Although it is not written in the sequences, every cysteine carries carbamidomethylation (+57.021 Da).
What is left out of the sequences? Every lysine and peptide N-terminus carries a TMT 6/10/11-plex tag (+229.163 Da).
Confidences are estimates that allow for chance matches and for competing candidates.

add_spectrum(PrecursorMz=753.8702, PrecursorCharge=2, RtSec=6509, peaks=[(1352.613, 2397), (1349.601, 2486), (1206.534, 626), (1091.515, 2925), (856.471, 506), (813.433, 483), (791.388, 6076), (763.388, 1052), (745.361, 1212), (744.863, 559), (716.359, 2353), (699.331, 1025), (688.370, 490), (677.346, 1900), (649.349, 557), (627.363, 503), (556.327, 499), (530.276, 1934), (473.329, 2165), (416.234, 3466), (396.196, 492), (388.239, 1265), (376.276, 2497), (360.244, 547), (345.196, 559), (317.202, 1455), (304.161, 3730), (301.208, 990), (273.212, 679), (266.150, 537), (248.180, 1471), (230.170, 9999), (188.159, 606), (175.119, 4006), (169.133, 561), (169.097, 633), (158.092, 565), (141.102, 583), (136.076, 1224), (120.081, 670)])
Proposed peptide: ADNFNPVSEER
P(correct): 0.99
Formula: C61[13C]4H100N17[15N]O23
Calculated monoisotopic mass: 1505.7313 Da
Intensity explained: 69%
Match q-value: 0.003
Measured neutral mass: 1505.726 Da
Peptide ends: one end was not made by the enzyme
Labelled peaks: 120.081 -> imm(F), 158.092 -> y1-NH3, 175.119 -> y1, 230.170 -> cleaved tag, 273.212 -> a1, 301.208 -> b1, 304.161 -> y2, 388.239 -> a2, 416.234 -> b2, 530.276 -> b3, 649.349 -> a4, 677.346 -> b4, 699.331 -> y6-NH3, 716.359 -> y6, 744.863 -> precursor-H2O++, 745.361 -> precursor-NH3++, 763.388 -> a5, 791.388 -> b5, 1091.515 -> y9, 1206.534 -> y10

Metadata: The biological source of the sample is Homo sapiens. The sample: material: lung tissue; clinical group: never-smoker lung adenocarcinoma without EGFR or ALK alteration; extract: tryptic peptides, high-pH reversed-phase fraction, global proteome; fraction: 10. Digestion of the proteins employed trypsin. MS instrument: Q Exactive | fragmentation: HCD.